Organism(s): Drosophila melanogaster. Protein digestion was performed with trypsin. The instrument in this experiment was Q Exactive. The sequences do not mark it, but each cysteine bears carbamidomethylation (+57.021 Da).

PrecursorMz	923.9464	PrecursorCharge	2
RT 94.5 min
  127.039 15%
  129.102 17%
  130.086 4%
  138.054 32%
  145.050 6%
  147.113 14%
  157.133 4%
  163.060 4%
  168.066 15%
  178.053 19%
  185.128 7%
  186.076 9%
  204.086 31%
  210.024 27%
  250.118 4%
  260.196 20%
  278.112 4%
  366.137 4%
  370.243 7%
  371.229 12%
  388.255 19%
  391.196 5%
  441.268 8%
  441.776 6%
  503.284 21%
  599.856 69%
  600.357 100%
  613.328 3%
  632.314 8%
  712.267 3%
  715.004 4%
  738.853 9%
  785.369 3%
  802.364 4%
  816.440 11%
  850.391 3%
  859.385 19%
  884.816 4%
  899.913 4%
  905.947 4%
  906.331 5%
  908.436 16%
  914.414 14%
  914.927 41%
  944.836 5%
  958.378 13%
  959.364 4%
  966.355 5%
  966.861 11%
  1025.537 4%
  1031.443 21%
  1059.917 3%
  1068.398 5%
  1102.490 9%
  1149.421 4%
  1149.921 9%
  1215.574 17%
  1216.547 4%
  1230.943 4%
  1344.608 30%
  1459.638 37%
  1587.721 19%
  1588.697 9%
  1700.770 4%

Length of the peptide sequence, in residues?
It has 16 residues.

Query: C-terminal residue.
Lysine (K).

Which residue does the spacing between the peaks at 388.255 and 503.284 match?
The spacing of 115.029 matches asparagine (N) with deamidation, whose residue mass is 115.027.

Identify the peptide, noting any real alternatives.
ALADEERMDALEN(+0.98)QLK (confident)

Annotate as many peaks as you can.
147.11 [y1]; 260.20 [y2]; 388.26 [y3]; 503.28 [y4]; 632.31 [y5]; 816.44 [y7]; 738.85 [y12(2+)]; 185.13 [b2]; 785.37 [b7]; 1031.44 [b9]; 1102.49 [b10]; 1215.57 [b11]; 1344.61 [b12]; 1459.64 [b13]; 1587.72 [b14]; 1700.77 [b15]; 129.10 [y1-H2O]; 130.09 [y1-NH3]; 370.24 [y3-H2O]; 371.23 [y3-NH3]; 157.13 [a2]; 914.93 [precursor-H2O(2+)]

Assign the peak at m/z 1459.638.
That's b13 at m/z 1459.638, in other words the first 13 residues (ALADEERMDALEN), charge 1+.

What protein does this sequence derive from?
Tropomyosin-1, isoforms 33/34 (Tm1, P49455), residues 134 to 149 (not unique: other genes encoding it, 2).

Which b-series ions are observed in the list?
b2, b7, b9, b10, b11, b12, b13, b14 and b15.

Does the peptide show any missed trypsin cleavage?
1 (after R7).